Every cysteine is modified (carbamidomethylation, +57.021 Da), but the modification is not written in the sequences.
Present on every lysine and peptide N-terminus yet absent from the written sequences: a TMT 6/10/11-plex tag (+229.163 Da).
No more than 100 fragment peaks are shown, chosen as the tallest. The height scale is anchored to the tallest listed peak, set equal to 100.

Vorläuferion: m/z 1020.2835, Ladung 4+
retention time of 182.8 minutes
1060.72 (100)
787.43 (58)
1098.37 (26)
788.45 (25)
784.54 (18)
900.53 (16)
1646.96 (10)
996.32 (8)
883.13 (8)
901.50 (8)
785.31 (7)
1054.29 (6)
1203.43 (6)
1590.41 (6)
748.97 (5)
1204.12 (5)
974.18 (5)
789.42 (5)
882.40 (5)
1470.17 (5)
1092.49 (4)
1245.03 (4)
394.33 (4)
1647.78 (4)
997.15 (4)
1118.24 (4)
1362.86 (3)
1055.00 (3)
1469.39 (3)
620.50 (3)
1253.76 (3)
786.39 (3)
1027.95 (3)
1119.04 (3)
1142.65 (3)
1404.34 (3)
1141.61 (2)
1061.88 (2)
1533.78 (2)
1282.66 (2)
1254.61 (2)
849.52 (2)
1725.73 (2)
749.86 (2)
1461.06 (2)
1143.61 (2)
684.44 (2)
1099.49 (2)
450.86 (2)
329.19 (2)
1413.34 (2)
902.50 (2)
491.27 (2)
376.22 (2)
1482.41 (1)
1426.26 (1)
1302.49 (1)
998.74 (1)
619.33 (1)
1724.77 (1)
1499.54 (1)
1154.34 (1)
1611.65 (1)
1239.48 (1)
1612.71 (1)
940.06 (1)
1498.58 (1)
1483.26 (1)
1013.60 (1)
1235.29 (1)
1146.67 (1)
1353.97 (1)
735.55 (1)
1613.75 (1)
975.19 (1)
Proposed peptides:
1. VPPPRS[Phospho]PQAQEAPVNIDEGLTGCTIQLLPAQDK: highly likely
Elemental formula: C169[13C]8H292N45[15N]2O58PS; Theoretical neutral mass: 4077.1012 Da; Precursor error: +0.9 ppm; Explained intensity: 35%; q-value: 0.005; Taxon: Homo sapiens
Peak assignments:
787.43: y5
394.33: y5++
900.53: y6
748.97: b11++
784.54: b12++
996.32: b16++
1118.24: b18++
1203.43: b20++
1253.76: b21++
1469.39: b25++
788.45: y5 M+1
901.50: y6 M+1

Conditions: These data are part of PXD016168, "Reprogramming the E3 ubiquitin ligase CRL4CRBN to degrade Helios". Derived from Homo sapiens. Sample details: run type: fraction series; strain: Jurkat; material: cells; health: T-cell acute lymphoblastic leukemia cell line; time: 4 hours; tmt channels: vehicle (DMSO) x3, ALV1 1 µM, ALV2 1 µM; fraction: 6. The peptides result from digestion with trypsin. The peptide ions were fragmented by CID; the mass spectrometer was Orbitrap Fusion Lumos. Fragment tolerance: 0.5 m/z.